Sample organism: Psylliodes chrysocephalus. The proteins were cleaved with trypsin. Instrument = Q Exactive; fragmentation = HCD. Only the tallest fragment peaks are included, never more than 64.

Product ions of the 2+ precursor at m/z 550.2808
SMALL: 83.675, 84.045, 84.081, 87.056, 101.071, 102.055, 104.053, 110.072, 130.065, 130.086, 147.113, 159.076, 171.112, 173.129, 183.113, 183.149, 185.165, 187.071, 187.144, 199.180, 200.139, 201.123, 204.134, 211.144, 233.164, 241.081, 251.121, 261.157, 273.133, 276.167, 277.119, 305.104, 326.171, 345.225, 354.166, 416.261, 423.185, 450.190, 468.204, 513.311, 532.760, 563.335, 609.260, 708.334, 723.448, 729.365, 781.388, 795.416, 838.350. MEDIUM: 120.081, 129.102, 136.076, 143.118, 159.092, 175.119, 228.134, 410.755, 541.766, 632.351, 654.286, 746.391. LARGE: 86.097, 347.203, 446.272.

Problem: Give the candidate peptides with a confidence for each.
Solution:
* (pyro)-QELNWVATR: 99%

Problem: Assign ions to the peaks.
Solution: 86.097 immonium L/I, 347.203 y3, 446.272 y4, 632.351 y5, 175.119 y1, 228.134 internal LN, 541.766 precursor-NH3^2+, 143.118 internal VA-CO, 654.286 b5, 159.092 immonium W, 746.391 y6, 276.167 y2, 468.204 b4, 354.166 b3, 84.045 a1, 171.112 internal VA, 102.055 immonium E, 87.056 immonium N, 729.365 y6-NH3, 241.081 b2, 101.071 immonium Q, 450.190 b4-H2O, 200.139 internal LN-CO, 326.171 a3

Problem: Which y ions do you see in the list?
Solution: y1, y2, y3, y4, y5 and y6.

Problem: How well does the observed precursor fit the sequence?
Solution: The m/z calculates to 550.2802, so the error is +1.1 ppm.

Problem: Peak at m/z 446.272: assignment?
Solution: That peak, m/z 446.272, is y4: the last 4 residues (VATR), charge 1+.